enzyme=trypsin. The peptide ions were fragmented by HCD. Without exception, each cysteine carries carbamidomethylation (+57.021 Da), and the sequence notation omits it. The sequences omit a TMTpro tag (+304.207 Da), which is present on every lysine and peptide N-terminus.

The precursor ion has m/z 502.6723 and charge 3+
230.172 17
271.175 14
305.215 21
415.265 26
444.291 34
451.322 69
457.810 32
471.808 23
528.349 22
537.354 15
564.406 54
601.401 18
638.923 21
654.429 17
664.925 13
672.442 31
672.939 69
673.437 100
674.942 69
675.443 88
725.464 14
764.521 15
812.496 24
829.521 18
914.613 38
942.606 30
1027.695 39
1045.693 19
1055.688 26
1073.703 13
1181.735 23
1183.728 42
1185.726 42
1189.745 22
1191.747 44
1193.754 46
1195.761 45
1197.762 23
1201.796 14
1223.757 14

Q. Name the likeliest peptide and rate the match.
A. RPLASIIK
Estimated confidence: 99%

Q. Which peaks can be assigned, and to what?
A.
| m/z | ion |
|---|---|
| 451.32 | y1 |
| 564.41 | y2 |
| 1027.70 | a7 |
| 914.61 | a6 |
| 942.61 | b6 |
| 1055.69 | b7 |
| 415.27 | b5 2+ |
| 812.50 | b5-NH3 |
| 471.81 | b6 2+ |
| 528.35 | b7 2+ |
| 305.22 | whole tag |
| 1045.69 | y7 |
| 829.52 | b5 |
| 654.43 | b3-NH3 |
| 764.52 | y4 |
| 271.18 | b2-NH3 2+ |
| 725.46 | b4-NH3 |

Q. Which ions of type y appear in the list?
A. y1, y2, y4 and y7.